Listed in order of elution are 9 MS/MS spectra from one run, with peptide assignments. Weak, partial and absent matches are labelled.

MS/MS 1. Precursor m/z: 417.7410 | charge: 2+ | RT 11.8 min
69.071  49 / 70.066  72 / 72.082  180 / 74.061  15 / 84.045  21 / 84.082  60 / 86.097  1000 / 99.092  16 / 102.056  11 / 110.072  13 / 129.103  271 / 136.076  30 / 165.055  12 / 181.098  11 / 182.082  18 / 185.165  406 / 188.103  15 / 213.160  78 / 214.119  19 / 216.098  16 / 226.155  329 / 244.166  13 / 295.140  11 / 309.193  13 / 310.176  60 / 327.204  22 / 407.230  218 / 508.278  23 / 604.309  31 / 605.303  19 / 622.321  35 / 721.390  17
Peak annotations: [(182.082, "y1+ +Y"), (310.176, "y2+ +K"), (407.230, "y3+ +P"), (508.278, "y4+ +T"), (622.321, "y5+ +N"), (721.390, "y6+ +V"), (213.160, "b2+ +IV"), (327.204, "b3+ +N"), (604.309, "y5-H2O+"), (309.193, "b3-H2O+"), (185.165, "a2+"), (188.103, "NT-CO internal"), (214.119, "VN internal"), (216.098, "NT internal"), (226.155, "PK internal"), (70.066, "immonium P"), (72.082, "immonium V"), (74.061, "immonium T"), (84.082, "immonium K-NH3"), (86.097, "immonium L/I"), (136.076, "immonium Y")]
ID: IVNTPKY, probability 0.98
Modified residues: none | Molecular formula: C39H63N9O11 | Stretches of unproven order: none

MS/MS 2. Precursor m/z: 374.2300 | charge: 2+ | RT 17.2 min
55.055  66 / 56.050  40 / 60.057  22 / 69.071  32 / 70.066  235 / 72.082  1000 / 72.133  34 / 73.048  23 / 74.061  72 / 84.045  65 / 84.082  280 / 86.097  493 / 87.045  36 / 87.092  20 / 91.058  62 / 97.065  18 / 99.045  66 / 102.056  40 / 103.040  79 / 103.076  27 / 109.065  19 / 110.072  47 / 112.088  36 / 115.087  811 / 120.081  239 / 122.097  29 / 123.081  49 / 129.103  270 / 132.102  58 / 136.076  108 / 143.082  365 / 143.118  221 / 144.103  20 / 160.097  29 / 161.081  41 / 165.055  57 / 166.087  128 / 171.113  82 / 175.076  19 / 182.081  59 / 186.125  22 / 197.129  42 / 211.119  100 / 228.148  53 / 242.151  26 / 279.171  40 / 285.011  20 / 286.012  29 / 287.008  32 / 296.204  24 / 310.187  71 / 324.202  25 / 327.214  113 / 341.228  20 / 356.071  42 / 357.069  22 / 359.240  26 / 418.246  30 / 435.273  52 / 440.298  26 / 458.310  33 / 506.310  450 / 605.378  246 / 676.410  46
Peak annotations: [(166.087, "y1+ +F"), (279.171, "y2+ +I"), (435.273, "y3+ +R"), (506.310, "y4+ +A"), (605.378, "y5+ +V"), (676.410, "y6+ +A"), (143.082, "b2+ +AA"), (242.151, "b3+ +V"), (418.246, "y3-NH3+"), (115.087, "a2+"), (143.118, "AV-CO internal"), (171.113, "AV internal"), (228.148, "AR internal"), (327.214, "VAR internal"), (341.228, "ARI internal"), (440.298, "VARI internal"), (72.082, "immonium V"), (86.097, "immonium L/I"), (112.088, "immonium R-NH3"), (120.081, "immonium F")]
ID: AAVARIF, probability 0.98
Modified residues: none | Molecular formula: C35H58N10O8 | From protein: Lipoprotein LPP20-like domain-containing protein (NITMOv2_3175, A0A0K2GFE9) | Stretches of unproven order: none

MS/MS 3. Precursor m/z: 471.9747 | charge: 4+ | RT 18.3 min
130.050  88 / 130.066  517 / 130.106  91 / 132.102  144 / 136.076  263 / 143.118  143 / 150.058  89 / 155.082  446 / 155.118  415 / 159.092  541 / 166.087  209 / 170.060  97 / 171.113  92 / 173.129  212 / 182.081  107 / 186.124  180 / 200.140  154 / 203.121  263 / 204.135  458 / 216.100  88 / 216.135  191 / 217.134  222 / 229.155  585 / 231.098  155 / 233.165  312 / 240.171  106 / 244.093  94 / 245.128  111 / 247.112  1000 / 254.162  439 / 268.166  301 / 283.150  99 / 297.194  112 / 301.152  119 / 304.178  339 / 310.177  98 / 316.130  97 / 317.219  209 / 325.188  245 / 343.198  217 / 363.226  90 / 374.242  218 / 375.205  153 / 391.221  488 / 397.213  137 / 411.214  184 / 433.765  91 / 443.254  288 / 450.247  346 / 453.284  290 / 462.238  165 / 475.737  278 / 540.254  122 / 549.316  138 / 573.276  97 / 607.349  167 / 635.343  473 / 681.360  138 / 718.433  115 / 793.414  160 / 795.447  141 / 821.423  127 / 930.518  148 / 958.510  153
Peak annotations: no ion series assigned
ID: unidentified

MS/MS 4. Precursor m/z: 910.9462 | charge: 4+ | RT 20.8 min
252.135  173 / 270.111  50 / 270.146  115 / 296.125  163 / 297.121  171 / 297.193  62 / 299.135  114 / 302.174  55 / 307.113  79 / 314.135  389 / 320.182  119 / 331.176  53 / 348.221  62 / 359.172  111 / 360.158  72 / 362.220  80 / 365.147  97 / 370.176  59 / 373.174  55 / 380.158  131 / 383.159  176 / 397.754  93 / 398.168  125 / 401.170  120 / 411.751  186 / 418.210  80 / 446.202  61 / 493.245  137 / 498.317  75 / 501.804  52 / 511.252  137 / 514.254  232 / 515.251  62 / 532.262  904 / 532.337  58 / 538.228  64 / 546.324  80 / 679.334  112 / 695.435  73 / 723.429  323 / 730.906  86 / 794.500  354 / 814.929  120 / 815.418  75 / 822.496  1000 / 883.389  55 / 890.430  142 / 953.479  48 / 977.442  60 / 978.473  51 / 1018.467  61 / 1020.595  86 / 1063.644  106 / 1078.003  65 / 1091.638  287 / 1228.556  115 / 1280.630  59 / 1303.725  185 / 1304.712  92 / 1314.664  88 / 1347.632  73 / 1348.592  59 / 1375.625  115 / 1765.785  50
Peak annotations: no ion series assigned
ID: no confident match

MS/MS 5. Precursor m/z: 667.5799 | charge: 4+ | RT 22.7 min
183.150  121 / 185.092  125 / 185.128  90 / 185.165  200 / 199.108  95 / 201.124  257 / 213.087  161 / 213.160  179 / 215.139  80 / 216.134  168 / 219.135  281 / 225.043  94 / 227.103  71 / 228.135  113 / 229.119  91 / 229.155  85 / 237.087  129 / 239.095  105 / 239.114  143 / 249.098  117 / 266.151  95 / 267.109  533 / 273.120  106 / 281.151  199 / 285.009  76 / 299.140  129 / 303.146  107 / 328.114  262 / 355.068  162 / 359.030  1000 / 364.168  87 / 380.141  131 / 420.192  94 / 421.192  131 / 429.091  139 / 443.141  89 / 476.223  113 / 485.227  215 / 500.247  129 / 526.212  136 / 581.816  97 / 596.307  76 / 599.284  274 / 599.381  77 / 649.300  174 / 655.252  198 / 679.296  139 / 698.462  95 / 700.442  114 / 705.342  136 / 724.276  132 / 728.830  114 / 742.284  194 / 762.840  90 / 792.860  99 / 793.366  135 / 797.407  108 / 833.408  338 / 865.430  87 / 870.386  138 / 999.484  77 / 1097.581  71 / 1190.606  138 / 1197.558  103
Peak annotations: [(281.151, "y2+ +VY"), (267.109, "b2+ +HE"), (526.212, "b4+ +MQ"), (655.252, "b5+ +E"), (742.284, "b6+ +S"), (870.386, "b7+ +K"), (485.227, "b8++ +V"), (1197.558, "b10+ +ID"), (599.284, "b10++"), (762.840, "b13++ +PDD"), (249.098, "b2-H2O+"), (380.141, "b3-H2O+"), (724.276, "b6-H2O+"), (476.223, "b8-H2O++"), (239.114, "a2+"), (328.114, "DPD internal"), (443.141, "DPDD internal")]
ID: HEMQESKVIDPDDYTKSKAALVY, probability 0.90
Modified residues: none | Molecular formula: C117H183N29O40S | From protein: ATP synthase subunit beta (atpD, A0A0K2G7Z8) | Stretches of unproven order: H1-E2, M3-Q4, I9-D10, P11-D13, Y14-L21, V22-Y23

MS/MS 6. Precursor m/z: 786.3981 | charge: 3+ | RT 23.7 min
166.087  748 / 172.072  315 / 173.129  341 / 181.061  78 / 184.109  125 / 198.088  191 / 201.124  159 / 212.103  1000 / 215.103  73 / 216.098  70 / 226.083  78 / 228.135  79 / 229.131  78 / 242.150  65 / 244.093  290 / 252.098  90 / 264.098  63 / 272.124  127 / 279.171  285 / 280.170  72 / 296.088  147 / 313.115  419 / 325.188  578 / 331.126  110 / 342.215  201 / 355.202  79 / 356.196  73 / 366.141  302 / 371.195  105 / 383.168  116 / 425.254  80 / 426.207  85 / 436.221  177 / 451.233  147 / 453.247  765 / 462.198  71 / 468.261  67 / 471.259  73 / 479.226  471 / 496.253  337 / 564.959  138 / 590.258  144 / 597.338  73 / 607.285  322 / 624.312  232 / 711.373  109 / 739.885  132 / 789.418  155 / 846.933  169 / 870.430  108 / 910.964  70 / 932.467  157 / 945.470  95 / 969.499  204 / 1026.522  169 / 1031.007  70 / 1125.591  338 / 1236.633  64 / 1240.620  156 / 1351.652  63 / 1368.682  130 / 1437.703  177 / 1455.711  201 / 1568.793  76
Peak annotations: [(166.087, "y1+ +F"), (279.171, "y2+ +L"), (172.072, "b2+ +GN"), (383.168, "b4+ +PN"), (496.253, "b5+ +L"), (624.312, "b6+ +Q"), (932.467, "b18++"), (252.098, "b3-NH3+"), (366.141, "b4-NH3+"), (479.226, "b5-NH3+"), (607.285, "b6-NH3+"), (1031.007, "b20-H2O++"), (468.261, "a5+"), (272.124, "DVG internal"), (313.115, "DQS-H2O internal"), (325.188, "PNL internal"), (331.126, "DQS internal"), (356.196, "NLQ internal"), (371.195, "DVGV internal"), (453.247, "PNLQ internal"), (597.338, "PEKNK internal")]
ID: GNPNLQPEKNKSADVGVDQSLF, probability 0.90
Modified residues: none | Molecular formula: C101H161N29O36 | From protein: Putative Vitamin B12 transporter BtuB (NITMOv2_1830, A0A0K2GBC1) | Stretches of unproven order: G1-N2, P3-N4, P7-D18, Q19-S20

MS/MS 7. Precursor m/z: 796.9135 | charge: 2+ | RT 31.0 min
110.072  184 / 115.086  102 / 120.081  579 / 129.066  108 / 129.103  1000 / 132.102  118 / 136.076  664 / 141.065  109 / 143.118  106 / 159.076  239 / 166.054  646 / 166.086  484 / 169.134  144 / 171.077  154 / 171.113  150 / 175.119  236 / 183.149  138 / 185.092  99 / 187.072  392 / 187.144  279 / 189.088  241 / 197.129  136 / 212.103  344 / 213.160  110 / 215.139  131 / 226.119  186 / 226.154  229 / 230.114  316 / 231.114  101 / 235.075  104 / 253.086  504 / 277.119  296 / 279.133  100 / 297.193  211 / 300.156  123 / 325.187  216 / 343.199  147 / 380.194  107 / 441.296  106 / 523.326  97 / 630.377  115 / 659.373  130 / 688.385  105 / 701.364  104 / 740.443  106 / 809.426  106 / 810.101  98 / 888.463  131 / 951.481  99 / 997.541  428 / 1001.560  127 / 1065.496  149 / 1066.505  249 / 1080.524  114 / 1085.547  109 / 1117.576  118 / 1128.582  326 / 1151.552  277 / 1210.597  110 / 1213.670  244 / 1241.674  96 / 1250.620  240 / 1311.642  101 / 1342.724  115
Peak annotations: [(166.086, "y1+ +F"), (1080.524, "y10+"), (1151.552, "y11+ +A"), (1250.620, "y12+ +V"), (129.066, "b2+ +GA"), (230.114, "b3+ +T"), (343.199, "b4+ +I"), (740.443, "b8+"), (997.541, "b11+ +AGE"), (1128.582, "b12+ +M"), (1241.674, "b13+ +I"), (277.119, "y2-H2O+"), (212.103, "b3-H2O+"), (325.187, "b4-H2O+"), (1213.670, "a13+"), (300.156, "IGE internal"), (120.081, "immonium F")]
ID: GATIVAARAGEMIGEF, probability 0.99
Modified residues: none | Molecular formula: C69H113N19O22S | From protein: Putative Mercuric reductase (NITMOv2_1011, A0A0K2G917) | Stretches of unproven order: G1-A2, A7-R8, A9-E11, G14-E15

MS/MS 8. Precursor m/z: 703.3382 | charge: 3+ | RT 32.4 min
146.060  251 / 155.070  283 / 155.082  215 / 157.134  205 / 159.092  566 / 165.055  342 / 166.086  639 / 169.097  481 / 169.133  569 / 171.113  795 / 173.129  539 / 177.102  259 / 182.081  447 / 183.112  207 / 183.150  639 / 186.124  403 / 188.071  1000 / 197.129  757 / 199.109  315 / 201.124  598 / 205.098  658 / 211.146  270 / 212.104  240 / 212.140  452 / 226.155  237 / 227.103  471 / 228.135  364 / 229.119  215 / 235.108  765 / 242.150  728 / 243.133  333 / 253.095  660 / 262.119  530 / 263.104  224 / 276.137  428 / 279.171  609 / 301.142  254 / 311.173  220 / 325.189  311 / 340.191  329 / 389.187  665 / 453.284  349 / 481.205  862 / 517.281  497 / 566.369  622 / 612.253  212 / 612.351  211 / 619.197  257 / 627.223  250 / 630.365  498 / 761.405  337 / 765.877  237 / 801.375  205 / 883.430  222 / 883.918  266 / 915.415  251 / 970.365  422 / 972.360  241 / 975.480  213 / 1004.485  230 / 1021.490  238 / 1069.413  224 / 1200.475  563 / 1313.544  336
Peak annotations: [(279.171, "y2+ +FL"), (171.113, "b2+ +LG"), (242.150, "b3+ +A"), (389.187, "b4+ +M[Oxidation]"), (517.281, "b5+ +K"), (630.365, "b6+ +I"), (761.405, "b7+ +M"), (915.415, "b16++"), (325.189, "b4-CH4SO+"), (453.284, "b5-CH4SO+"), (566.369, "b6-CH4SO+"), (612.351, "b6-H2O+")]
ID: LGAM[Oxidation]KIMVDENMHDIDFL, probability 0.90
Modified residues: oxidation on M4 | Molecular formula: C91H146N22O29S3 | From protein: Putative Nitrite oxidoreductase, alpha subunit (NITMOv2_4538, A0A0K2GJY5) | Stretches of unproven order: L1-G2, V8-D16, F17-L18

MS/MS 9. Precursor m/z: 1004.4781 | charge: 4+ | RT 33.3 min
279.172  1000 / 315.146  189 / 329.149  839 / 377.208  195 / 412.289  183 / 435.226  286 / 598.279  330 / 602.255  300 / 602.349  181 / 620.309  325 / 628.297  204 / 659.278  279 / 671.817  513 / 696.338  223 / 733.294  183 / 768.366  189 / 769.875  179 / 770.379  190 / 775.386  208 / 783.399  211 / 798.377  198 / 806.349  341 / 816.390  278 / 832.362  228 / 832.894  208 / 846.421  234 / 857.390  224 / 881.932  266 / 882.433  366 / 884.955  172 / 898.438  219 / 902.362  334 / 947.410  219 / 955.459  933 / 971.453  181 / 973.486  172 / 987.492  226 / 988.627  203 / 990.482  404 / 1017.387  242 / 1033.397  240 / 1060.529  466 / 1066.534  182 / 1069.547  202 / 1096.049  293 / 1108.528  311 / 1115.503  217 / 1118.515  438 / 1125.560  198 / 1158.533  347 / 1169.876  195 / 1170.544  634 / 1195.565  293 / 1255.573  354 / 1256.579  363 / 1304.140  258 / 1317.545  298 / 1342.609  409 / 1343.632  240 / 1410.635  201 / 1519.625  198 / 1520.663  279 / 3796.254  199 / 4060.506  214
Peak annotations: [(279.172, "y2+ +IF"), (1410.635, "y13+"), (806.349, "b7+"), (990.482, "b9+ +LA"), (1118.515, "b10+ +Q"), (1255.573, "b11+ +H"), (628.297, "b11++"), (1342.609, "b12+ +S"), (671.817, "b12++"), (769.875, "b14++ +PV"), (798.377, "b15++ +G"), (898.438, "b17++ +SL"), (955.459, "b19++ +GG"), (1060.529, "b21++ +PI"), (1096.049, "b22++ +A"), (1158.533, "y24-NH3++"), (832.894, "b16-H2O++"), (770.379, "b14++ iso1"), (1256.579, "b11+ iso1")]
ID: FRNSEGDLAQHSPVGSLGGPIAGAATNGQDGSRDADMVIF, probability 0.90
Modified residues: none | Molecular formula: C169H264N52O60S | From protein: Alginate export domain-containing protein (NITMOv2_4425, A0A0K2GIM6) | Stretches of unproven order: F1-D7, L8-A9, P13-V14, S16-L17, P20-I21, G23-N27, G28-V38, I39-F40

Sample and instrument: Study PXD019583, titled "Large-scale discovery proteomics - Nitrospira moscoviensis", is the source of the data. Biological source: Nitrospira moscoviensis. Recorded for this sample: strain: M-1; genome: NZ_CP011801.1; material: cells; medium: NOB mineral salts medium with nitrite; setting: membrane bioreactor, steady state; extract: membrane protein fraction (DDM solubilised). The sample was digested using chymotrypsin. Run on Q Exactive.